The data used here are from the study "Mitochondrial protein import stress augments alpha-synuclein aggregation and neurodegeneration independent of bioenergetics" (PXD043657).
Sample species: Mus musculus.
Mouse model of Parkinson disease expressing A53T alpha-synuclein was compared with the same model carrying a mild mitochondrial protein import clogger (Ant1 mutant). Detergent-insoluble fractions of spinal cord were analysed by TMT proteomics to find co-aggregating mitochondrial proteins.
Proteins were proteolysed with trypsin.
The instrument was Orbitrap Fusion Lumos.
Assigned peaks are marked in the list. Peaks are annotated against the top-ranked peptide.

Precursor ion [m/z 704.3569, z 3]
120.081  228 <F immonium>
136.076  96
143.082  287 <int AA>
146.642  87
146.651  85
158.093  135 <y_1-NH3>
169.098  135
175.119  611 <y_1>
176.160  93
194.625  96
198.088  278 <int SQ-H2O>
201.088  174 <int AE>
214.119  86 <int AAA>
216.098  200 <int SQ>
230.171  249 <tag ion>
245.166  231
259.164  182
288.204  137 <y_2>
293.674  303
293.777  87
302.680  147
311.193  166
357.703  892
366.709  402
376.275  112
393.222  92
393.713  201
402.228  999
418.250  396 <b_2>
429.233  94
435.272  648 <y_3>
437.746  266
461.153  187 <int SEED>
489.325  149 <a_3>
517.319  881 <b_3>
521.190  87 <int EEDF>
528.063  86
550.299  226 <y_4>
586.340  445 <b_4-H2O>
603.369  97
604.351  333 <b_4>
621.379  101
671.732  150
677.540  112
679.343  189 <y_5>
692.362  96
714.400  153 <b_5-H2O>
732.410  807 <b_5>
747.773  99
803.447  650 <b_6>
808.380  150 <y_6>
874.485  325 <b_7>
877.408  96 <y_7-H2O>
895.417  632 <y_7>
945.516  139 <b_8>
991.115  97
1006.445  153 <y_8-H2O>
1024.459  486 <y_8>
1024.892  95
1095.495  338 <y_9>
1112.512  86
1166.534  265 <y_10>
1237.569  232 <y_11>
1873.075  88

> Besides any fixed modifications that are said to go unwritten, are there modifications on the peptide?
Yes; a TMT 6/10/11-plex tag on the N-terminus.

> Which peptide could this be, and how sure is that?
(+229.16)-TSVSQAAAAAESEEDFLR (confidence 0.99)

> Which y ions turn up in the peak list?
y1, y2, y3, y4, y5, y6, y7, y8, y9, y10 and y11.